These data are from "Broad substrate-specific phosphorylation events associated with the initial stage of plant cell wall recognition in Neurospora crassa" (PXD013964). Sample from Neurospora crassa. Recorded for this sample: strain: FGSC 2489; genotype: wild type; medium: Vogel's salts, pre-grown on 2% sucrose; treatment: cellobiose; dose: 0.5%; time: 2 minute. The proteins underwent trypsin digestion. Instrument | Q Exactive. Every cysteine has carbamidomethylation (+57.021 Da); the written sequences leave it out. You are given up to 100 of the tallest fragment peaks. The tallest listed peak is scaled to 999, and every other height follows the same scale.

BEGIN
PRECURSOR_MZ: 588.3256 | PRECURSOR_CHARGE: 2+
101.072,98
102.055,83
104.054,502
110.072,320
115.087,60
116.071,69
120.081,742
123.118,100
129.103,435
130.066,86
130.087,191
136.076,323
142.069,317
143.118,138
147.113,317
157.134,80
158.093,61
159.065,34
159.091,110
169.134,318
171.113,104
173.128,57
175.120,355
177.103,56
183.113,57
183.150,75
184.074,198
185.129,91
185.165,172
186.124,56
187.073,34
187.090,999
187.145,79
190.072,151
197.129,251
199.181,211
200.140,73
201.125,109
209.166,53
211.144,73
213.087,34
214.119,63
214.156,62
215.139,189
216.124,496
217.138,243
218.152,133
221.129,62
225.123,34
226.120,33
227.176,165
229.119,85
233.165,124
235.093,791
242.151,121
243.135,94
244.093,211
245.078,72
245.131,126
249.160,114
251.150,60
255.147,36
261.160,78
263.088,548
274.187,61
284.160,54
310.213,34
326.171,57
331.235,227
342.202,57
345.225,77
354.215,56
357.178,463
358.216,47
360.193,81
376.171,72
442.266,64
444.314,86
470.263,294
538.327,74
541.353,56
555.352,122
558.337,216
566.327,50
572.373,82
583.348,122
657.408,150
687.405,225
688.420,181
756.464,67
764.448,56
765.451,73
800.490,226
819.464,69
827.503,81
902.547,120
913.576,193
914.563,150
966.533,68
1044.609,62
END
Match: MMLLDQLLAK - 90%
Monoisotopic mass: 1174.6454 Da; Mass error: -7.4 ppm; Backbone bonds with an ion: 9 of 9; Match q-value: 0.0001; Protein: Chromodomain helicase (crf6-1, V5IRK0); Residues: 787-796; Stretches of unproven order: none
Ions assigned: 101.072 immonium Q | 104.054 immonium M | 129.103 y1-H2O | 130.087 y1-NH3 | 147.113 y1 | 200.140 y2-H2O | 201.125 y2-NH3 | 218.152 y2 | 235.093 a2 | 245.078 b2-H2O | 263.088 b2 | 331.235 y3 | 342.202 internal LLD | 357.178 internal LDQ | 358.216 internal MLL | 376.171 b3 | 444.314 y4 | 470.263 internal LLDQ | 555.352 y5-NH3 | 572.373 y5 | 687.405 y6 | 800.490 y7 | 913.576 y8 | 1044.609 y9